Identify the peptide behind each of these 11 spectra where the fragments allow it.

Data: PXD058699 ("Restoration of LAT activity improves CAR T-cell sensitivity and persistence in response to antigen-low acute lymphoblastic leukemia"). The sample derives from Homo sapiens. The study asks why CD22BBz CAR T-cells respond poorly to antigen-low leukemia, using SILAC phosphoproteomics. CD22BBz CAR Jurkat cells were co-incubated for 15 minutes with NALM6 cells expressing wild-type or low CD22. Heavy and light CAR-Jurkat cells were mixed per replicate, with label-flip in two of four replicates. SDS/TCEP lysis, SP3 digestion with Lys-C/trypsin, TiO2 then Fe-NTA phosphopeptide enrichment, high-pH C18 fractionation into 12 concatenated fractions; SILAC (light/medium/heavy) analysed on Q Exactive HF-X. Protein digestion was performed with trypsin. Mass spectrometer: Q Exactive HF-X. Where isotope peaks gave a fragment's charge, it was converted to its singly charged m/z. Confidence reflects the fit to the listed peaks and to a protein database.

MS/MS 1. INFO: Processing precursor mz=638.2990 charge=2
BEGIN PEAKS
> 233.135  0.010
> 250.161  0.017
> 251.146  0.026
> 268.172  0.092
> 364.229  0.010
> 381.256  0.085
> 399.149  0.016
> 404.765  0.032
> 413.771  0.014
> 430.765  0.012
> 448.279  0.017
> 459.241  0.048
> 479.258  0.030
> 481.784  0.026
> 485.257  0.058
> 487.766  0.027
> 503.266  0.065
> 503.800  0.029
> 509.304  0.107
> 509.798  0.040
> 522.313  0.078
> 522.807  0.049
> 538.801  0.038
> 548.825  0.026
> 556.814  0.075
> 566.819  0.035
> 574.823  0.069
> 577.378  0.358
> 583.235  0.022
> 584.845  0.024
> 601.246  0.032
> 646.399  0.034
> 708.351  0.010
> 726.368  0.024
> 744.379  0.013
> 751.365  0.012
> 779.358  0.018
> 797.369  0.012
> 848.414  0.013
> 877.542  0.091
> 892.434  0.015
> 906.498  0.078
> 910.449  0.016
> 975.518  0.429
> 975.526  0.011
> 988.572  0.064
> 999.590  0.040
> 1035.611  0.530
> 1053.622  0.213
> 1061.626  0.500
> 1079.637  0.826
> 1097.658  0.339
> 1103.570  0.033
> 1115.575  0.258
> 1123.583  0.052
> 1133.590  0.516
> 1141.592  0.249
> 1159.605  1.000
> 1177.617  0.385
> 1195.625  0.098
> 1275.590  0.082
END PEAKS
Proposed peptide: T(+79.97)TSR(+6.02)S(+79.97)PVLSR(+6.02)
Conf.: about even, 60%
Other candidates: TTS(+79.97)R(+6.02)S(+79.97)PVLSR(+6.02) - less likely, 25%; TT(+79.97)SR(+6.02)S(+79.97)PVLSR(+6.02) - less likely, 15%
Too few site-determining ions to place the modification firmly.
Source protein: Mitogen-activated protein kinase kinase kinase kinase 4 (MAP4K4, O95819); Position in protein: 627-636; Measured neutral mass: 1274.583 Da
Assignments under the best match:
268.17,y2 +SR(+6.02)
381.26,y3 +L
577.38,y5 +PV
744.38,y6 +S(+79.97)
906.50,y7 +R(+6.02)
250.16,y2-H2O
251.15,y2-NH3
364.23,y3-NH3
646.40,y6-H3PO4
726.37,y6-H2O
404.77,y7-H3PO4²⁺
975.52,y8-H2O
448.28,y8-H3PO4²⁺
601.25,b5-H3PO4
797.37,b7-H3PO4
910.45,b8-H3PO4
1275.59,precursor

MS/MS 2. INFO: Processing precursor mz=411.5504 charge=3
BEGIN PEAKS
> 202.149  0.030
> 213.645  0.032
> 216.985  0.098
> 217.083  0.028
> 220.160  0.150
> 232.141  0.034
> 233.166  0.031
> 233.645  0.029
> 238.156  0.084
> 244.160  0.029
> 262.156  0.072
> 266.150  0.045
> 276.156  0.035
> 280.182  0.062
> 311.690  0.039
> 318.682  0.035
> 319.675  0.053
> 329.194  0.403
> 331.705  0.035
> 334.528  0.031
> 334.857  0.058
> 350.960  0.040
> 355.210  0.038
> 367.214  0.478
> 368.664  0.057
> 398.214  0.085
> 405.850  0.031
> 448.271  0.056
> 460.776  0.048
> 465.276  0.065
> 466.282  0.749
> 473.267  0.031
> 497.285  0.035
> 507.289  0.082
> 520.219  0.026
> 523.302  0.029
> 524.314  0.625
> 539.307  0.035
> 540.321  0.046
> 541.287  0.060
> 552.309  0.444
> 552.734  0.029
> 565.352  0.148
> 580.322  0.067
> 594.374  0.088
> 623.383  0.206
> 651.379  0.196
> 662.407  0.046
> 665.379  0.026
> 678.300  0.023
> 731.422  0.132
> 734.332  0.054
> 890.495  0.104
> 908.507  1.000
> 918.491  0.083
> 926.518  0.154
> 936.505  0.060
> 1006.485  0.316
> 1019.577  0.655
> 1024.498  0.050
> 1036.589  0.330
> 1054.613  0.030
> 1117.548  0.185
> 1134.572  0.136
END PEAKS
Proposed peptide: SK(+4.03)PSS(+79.97)PVVSEK(+4.03)
Conf.: more likely than not, 80%
Other candidates: SK(+4.03)PS(+79.97)SPVVSEK(+4.03) - less likely, 20%
Too few site-determining ions to place the modification firmly.
Source protein: SAM and SH3 domain-containing protein 3 (SASH3, O75995); Position in protein: 34-44; Measured neutral mass: 1231.629 Da
Assignments under the best match:
280.18,y2 +EK(+4.03)
367.21,y3 +S
466.28,y4 +V
233.65,y4²⁺
565.35,y5 +V
662.41,y6 +P
331.71,y6²⁺
220.16,b2 +SK(+4.03)
448.27,y4-H2O
731.42,y7-H3PO4
202.15,b2-H2O
473.27,b5-H3PO4

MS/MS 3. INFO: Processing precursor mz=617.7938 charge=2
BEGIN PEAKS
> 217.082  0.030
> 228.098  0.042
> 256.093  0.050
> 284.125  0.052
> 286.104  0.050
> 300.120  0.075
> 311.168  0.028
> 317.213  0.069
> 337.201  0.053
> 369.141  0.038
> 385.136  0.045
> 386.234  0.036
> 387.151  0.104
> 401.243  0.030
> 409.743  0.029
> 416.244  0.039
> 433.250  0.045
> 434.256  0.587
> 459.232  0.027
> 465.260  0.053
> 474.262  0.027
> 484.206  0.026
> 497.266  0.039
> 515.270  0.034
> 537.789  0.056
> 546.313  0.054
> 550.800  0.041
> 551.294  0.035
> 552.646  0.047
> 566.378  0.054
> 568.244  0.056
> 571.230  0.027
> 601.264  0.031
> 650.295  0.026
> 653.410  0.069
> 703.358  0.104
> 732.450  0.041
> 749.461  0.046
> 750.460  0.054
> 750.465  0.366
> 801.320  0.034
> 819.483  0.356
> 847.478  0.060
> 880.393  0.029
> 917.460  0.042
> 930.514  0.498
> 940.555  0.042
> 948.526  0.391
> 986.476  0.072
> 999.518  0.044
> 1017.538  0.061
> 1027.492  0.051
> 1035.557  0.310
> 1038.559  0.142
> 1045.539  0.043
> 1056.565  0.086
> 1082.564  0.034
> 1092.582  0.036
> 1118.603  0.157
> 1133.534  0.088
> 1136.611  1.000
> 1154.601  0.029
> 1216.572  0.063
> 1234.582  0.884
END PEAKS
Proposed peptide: TSES(+79.97)PSK(+4.03)PGEK(+4.03)
Conf.: almost certain, 99%
Other candidates: none in contention
Modifications: phosphorylation on S4, a SILAC label on K7 and a SILAC label on K11; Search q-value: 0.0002; Source protein: Isoform 5 of Calpastatin (CAST, P20810-5); Position in protein: 31-41; Measured neutral mass: 1233.573 Da
Assignments:
337.20,y3 +GEK(+4.03)
434.26,y4 +P
566.38,y5 +K(+4.03)
653.41,y6 +S
750.46,y7 +P
917.46,y8 +S(+79.97)
459.23,y8²⁺
1133.53,y10 +SE
801.32,b7
416.24,y4-H2O
732.45,y7-H2O
819.48,y8-H3PO4
948.53,y9-H3PO4
1035.56,y10-H3PO4
300.12,b3-H2O
387.15,b4-H3PO4
484.21,b5-H3PO4
571.23,b6-H3PO4
703.36,b7-H3PO4
986.48,b10-H3PO4
1234.58,precursor
284.13,int. PGE
317.21,int. PSK(+4.03)

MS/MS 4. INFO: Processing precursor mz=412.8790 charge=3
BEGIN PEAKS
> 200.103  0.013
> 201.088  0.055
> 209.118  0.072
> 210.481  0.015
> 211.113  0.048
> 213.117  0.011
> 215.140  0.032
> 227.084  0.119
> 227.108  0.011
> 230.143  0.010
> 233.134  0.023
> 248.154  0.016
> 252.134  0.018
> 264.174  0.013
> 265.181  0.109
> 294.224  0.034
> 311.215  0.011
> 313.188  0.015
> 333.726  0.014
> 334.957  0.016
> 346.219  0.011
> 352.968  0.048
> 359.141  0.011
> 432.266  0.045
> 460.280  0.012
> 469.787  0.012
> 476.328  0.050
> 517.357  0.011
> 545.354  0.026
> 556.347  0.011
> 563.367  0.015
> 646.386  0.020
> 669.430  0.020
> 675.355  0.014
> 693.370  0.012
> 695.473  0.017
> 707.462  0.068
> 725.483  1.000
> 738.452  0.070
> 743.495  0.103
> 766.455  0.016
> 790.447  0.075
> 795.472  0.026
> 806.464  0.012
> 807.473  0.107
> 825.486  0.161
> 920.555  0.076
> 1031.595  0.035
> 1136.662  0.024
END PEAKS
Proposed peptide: AEISS(+79.97)IR(+6.02)ENK(+4.03)
Conf.: more likely than not, 75%
Other candidates: AEIS(+79.97)SIR(+6.02)ENK(+4.03) - less likely, 25%
Too few site-determining ions to place the modification firmly.
Source protein: Ankycorbin (RAI14, Q9P0K7); Position in protein: 314-323; Measured neutral mass: 1235.615 Da
Assignments under the best match:
265.18,y2 +NK(+4.03)
556.35,y4 +R(+6.02)E
669.43,y5 +I
201.09,b2 +AE
248.15,y2-NH3
738.45,y6-H3PO4
825.49,y7-H3PO4
469.79,y8-H3PO4²⁺

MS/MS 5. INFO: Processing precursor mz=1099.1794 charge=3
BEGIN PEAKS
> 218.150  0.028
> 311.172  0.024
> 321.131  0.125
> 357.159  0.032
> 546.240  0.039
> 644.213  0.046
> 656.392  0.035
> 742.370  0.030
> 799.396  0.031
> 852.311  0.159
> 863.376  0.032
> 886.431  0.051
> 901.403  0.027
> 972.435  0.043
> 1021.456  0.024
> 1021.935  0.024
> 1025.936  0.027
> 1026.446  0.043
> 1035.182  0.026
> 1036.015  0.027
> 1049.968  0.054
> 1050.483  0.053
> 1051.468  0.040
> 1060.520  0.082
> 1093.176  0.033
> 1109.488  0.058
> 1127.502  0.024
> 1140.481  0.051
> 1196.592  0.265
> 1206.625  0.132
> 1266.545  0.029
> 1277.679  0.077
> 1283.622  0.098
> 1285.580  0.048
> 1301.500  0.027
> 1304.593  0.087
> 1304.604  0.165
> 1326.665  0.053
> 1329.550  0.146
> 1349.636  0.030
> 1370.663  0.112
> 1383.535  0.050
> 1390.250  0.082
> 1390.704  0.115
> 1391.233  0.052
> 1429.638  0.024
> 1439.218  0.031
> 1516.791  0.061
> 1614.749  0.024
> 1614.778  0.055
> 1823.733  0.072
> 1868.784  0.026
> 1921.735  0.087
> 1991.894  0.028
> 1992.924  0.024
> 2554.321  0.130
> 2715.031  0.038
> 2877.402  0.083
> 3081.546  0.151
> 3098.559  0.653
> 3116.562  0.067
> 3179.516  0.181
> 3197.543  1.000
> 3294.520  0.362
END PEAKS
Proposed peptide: HGGS(+79.97)PQPLATTPLSQEPVNPS(+79.97)PQ(+0.98)LFM(+15.99)FLK
Conf.: more likely than not, 65%
Other candidates: something unlisted - less likely, 35%
Measured neutral mass: 3294.516 Da
Assignments:
1304.60,y10
1614.78,y13 +PVN
1326.67,y23²⁺
1390.70,y24²⁺ +Q
2877.40,y25 +P
1439.22,y25²⁺
644.21,b6
1026.45,b10
1127.50,b11 +T
1991.89,b19
1206.63,y10-H3PO4
1516.79,y13-H3PO4
1036.02,y18-H3PO4²⁺
2554.32,y23-H3PO4
1277.68,y23-H3PO4²⁺
1390.25,y25-H3PO4²⁺
321.13,b4-H3PO4
546.24,b6-H3PO4
1109.49,b11-H2O
1093.18,precursor-H2O³⁺
311.17,int. PVN

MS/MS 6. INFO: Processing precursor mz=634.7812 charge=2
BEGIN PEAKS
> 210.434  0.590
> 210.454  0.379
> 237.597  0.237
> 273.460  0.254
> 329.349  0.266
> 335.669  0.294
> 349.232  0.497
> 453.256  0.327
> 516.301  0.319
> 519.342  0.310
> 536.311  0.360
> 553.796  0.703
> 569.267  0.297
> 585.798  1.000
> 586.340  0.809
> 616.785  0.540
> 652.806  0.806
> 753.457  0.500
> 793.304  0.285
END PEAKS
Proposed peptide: SNM(+15.99)S(+79.97)PHGLPAR(+6.02)
Conf.: less likely, 30%
Other candidates: something unlisted - more likely than not, 70%
Measured neutral mass: 1267.548 Da
Assignments:
349.23,y3 +PAR(+6.02)
519.34,y5 +GL
753.46,y7 +PH
585.80,precursor-H3PO4²⁺

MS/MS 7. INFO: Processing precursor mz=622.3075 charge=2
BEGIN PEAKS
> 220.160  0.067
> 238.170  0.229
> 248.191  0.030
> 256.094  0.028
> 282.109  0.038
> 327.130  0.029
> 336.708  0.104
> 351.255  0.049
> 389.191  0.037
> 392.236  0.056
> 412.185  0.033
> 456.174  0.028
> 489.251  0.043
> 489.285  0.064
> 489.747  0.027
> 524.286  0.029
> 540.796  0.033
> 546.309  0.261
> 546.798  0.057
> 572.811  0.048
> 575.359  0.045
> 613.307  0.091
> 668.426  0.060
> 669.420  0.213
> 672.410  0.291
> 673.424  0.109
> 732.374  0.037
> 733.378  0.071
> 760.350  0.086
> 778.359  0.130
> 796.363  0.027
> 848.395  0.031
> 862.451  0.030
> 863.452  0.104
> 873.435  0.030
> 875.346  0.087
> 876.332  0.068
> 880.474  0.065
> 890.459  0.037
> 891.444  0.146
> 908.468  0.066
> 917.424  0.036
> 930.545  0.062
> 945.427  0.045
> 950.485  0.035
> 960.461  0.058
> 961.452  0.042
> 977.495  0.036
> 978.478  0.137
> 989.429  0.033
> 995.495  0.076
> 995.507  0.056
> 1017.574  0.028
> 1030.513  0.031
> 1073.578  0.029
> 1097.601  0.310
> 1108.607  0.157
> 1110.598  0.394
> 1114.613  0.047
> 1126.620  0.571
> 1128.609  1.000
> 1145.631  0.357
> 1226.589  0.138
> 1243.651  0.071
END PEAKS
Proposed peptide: QSSS(+79.97)R(+6.02)FNLSK(+4.03)
Conf.: about even, 45%
Other candidates: QSS(+79.97)SR(+6.02)FNLSK(+4.03) - less likely, 25%; QS(+79.97)SSR(+6.02)FNLSK(+4.03) - less likely, 15%
Too few site-determining ions to place the modification firmly.
Source protein: Serine/threonine-protein phosphatase 2A 56 kDa regulatory subunit delta isoform (PPP2R5D, Q14738); Position in protein: 87-96; Measured neutral mass: 1242.600 Da
Assignments under the best match:
238.17,y2 +SK(+4.03)
351.26,y3 +L
220.16,y2-H2O
930.55,y8-H3PO4
1017.57,y9-H3PO4
875.35,b7-H2O
876.33,b7-NH3
908.47,b8-H3PO4
989.43,b8-NH3
995.50,b9-H3PO4
613.31,precursor-H2O²⁺

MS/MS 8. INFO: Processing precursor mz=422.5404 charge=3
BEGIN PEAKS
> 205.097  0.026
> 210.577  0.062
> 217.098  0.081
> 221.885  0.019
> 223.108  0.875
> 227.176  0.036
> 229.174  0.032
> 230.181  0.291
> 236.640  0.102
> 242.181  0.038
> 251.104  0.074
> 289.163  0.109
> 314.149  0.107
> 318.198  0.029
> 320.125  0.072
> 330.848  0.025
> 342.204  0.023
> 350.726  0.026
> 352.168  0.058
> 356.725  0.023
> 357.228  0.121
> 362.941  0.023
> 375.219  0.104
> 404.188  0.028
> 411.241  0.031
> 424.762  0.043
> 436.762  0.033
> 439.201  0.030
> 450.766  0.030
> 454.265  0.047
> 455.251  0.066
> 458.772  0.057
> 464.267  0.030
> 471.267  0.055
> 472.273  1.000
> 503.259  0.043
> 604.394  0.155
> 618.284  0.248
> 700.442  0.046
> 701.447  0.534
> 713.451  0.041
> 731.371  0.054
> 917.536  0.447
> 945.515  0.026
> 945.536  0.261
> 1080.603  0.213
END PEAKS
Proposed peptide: SYS(+79.97)FPK(+4.03)PGHR(+6.02)
Conf.: almost certain, 98%
Other candidates: none in contention
Modifications: phosphorylation on S3, a SILAC label on K6 and a heavy SILAC label on R10; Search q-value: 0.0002; Source protein: Tyrosine-protein kinase SYK (SYK, P43405); Position in protein: 295-304; Measured neutral mass: 1264.599 Da
Assignments:
318.20,y2 +HR(+6.02)
375.22,y3 +G
472.27,y4 +P
236.64,y4²⁺
604.39,y5 +K(+4.03)
701.45,y6 +P
424.76,y7²⁺ +F
251.10,b2 +SY
454.27,y4-H2O
455.25,y4-NH3
917.54,y8-H3PO4
1080.60,y9-H3PO4
320.13,b3-H3PO4
223.11,a2
230.18,int. PK(+4.03)

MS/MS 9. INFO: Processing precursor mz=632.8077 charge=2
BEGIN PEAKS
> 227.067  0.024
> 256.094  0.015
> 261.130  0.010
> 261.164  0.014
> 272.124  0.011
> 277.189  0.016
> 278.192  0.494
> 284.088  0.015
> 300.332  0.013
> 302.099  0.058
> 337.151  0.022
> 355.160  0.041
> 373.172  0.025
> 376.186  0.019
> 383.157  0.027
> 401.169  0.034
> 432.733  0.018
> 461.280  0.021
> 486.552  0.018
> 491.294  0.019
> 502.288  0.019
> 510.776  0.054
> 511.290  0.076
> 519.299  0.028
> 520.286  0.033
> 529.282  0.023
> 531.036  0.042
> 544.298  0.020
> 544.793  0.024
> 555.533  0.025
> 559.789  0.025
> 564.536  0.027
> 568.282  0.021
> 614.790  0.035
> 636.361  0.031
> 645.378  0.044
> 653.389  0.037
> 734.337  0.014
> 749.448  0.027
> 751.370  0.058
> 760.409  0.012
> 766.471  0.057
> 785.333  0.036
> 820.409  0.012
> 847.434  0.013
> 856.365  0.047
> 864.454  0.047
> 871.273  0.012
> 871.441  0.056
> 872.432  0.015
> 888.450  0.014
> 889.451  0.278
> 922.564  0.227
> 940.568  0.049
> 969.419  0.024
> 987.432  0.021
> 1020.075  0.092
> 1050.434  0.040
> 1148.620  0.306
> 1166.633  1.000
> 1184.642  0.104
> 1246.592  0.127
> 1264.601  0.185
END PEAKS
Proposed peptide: EDGVLGSR(+6.02)S(+79.97)PR(+6.02)
Conf.: highly likely, 90%
Other candidates: EDGVLGS(+79.97)R(+6.02)SPR(+6.02) - less likely, 5%
Too few site-determining ions to place the modification firmly.
Modifications: a heavy SILAC label on R8, phosphorylation on S9 and a heavy SILAC label on R11; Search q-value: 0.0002; Source protein: Protein FAM193A (FAM193A, P78312); Position in protein: 375-385; Measured neutral mass: 1263.601 Da
Assignments under the best match:
278.19,y2 +PR(+6.02)
751.37,y6
376.19,y6²⁺
864.45,y7 +L
432.73,y7²⁺
510.78,y9²⁺ +GV
568.28,y10²⁺ +D
302.10,b3 +EDG
401.17,b4 +V
987.43,b9
261.16,y2-NH3
653.39,y6-H3PO4
734.34,y6-NH3
766.47,y7-H3PO4
847.43,y7-NH3
922.56,y9-H3PO4
519.30,y10-H3PO4²⁺
227.07,b2-H2O
284.09,b3-H2O
383.16,b4-H2O
889.45,b9-H3PO4
969.42,b9-H2O
373.17,a4
272.12,int. DGV

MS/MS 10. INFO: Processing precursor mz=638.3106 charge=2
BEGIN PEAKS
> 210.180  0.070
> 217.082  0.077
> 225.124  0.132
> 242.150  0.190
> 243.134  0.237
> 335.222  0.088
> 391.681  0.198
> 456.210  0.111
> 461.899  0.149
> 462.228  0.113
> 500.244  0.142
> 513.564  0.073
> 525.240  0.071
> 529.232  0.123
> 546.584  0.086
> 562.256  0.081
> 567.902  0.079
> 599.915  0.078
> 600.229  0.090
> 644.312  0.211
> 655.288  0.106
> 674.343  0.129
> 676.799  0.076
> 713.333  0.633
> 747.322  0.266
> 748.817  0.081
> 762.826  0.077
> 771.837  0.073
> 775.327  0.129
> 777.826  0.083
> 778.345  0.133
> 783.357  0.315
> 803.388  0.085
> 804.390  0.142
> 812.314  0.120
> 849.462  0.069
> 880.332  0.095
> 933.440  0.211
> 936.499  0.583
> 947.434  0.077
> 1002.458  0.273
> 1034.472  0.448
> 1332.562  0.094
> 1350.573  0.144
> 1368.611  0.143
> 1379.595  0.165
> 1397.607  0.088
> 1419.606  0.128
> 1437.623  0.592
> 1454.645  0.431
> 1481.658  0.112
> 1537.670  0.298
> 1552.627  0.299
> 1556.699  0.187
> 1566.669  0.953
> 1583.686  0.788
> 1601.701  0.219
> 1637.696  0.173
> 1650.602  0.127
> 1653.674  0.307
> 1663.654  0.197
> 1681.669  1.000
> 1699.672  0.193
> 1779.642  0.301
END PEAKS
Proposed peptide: IQSSLSSAS(+79.97)PSK(+4.03)
Conf.: less likely, 30%
Other candidates: IQSSLS(+79.97)SASPSK(+4.03) - less likely, 25%; IQSSLSS(+79.97)ASPSK(+4.03) - less likely, 10%; something unlisted - less likely, 35%
Too few site-determining ions to place the modification firmly.
Measured neutral mass: 1274.607 Da
Assignments under the best match:
335.22,y3 +PSK(+4.03)
747.32,y7
947.43,y9 +SL
1034.47,y10 +S
242.15,b2 +IQ
849.46,y9-H3PO4
936.50,y10-H3PO4
225.12,b2-NH3

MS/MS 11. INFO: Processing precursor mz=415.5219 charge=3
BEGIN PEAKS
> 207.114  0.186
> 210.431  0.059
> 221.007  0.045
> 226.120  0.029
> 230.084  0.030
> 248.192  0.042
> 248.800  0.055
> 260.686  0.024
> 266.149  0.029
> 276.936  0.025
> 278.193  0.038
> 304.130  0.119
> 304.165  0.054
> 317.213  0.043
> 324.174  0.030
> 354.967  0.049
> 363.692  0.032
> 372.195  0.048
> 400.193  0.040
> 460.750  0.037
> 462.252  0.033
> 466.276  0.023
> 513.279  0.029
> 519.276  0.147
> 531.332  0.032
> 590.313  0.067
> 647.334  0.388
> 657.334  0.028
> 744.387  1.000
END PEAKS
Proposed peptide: AYS(+79.97)VPGAGGHSR(+6.02)
Conf.: highly likely, 90%
Other candidates: none in contention
Modifications: phosphorylation on S3 and a heavy SILAC label on R12; Measured neutral mass: 1243.544 Da
Assignments:
462.25,y4
519.28,y5 +G
590.31,y6 +A
647.33,y7 +G
324.17,y7²⁺
744.39,y8 +P
363.69,y8-H2O²⁺
304.13,b3-H3PO4
207.11,a2
226.12,int. PGA